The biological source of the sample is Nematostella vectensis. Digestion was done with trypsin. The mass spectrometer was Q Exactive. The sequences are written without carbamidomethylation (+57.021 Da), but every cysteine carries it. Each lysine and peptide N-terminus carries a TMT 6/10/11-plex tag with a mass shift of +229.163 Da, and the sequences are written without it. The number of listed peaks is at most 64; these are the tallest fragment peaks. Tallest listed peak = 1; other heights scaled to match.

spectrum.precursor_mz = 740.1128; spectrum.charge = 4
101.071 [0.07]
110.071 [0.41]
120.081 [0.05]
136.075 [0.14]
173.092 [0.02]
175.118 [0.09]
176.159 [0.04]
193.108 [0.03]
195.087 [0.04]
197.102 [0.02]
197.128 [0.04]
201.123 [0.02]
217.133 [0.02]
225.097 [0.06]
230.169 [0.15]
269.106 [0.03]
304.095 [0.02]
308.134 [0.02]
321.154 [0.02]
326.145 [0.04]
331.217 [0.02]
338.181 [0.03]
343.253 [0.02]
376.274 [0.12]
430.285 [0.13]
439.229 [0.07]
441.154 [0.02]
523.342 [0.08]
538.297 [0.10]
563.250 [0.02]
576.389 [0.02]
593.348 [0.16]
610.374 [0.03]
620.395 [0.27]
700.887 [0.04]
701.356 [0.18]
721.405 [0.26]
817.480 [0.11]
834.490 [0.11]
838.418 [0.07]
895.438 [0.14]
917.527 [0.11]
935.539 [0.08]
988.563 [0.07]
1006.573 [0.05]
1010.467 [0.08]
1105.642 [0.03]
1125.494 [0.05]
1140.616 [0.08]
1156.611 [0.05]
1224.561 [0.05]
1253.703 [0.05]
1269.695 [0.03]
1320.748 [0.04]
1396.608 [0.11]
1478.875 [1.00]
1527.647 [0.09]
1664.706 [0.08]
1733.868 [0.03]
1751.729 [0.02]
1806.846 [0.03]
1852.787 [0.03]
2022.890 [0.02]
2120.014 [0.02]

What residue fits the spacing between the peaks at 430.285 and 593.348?
For a gap of 163.063, the match is tyrosine (Y), with residue mass 163.063.

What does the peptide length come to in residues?
24 residues in total.

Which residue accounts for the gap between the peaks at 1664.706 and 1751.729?
The difference is 87.023, which corresponds to serine (S), residue mass 87.032.

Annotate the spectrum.
y1 at 175.118 | y2 at 338.181 | y3 at 439.229 | y4 at 538.297 | y5 at 701.356 | y6 at 838.418 | y7 at 895.438 | y8 at 1010.467 | y9 at 1125.494 | y9++ at 563.250 | y10 at 1224.561 | y12 at 1396.608 | y13 at 1527.647 | y14 at 1664.706 | y15 at 1751.729 | y16 at 1852.787 | y18 at 2022.890 | b1 at 331.217 | b2 at 430.285 | b3 at 593.348 | b4 at 721.405 | b5 at 834.490 | b6 at 935.539 | b7 at 1006.573 | b8 at 1105.642 | b14 at 1733.868 | b18 at 2120.014 | y2-NH3 at 321.154 | b6-H2O at 917.527 | b7-H2O at 988.563 | internal TA at 173.092 | internal GH at 195.087 | internal SH-CO at 197.102 | internal VT at 201.123 | internal SH at 225.097 | internal HM at 269.106 | internal MGD at 304.095 | internal TSH-H2O at 308.134 | internal TSH at 326.145 | internal HMGD at 441.154 | imm Q at 101.071 | imm H at 110.071 | imm Y at 136.075 | intact tag at 230.169

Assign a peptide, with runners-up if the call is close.
1. TVYQLTAVTSHMGDVDDGHYVTYR (confident, 99%)

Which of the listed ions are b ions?
b1, b2, b3, b4, b5, b6, b7, b8, b14 and b18.